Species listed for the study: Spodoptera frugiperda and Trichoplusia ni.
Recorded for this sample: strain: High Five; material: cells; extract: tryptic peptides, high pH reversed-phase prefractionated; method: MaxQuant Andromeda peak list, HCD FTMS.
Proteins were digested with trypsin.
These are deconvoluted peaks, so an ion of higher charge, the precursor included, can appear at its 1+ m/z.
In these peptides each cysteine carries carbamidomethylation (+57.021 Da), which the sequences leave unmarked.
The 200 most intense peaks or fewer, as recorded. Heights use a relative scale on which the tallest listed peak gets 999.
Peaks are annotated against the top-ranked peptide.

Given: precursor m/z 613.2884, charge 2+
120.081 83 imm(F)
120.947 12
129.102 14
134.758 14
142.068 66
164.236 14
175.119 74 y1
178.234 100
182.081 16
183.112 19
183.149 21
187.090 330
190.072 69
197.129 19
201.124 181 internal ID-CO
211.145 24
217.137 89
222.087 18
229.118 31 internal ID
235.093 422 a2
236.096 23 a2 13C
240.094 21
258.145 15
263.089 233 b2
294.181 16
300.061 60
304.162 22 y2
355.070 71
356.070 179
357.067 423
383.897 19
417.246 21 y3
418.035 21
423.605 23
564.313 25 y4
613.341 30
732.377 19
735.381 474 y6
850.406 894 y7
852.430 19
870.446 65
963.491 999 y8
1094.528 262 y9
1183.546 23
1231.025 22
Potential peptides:
#1 MMIDGNFIER (confidence 0.99)
Chemical formula: C52H84N14O16S2 | Mass error: -0.7 ppm | Matched intensity: 67% | Bond coverage: 8 of 9 | Neutral mass: 1224.562 Da | Order not fixed by the main ion series: G5-N6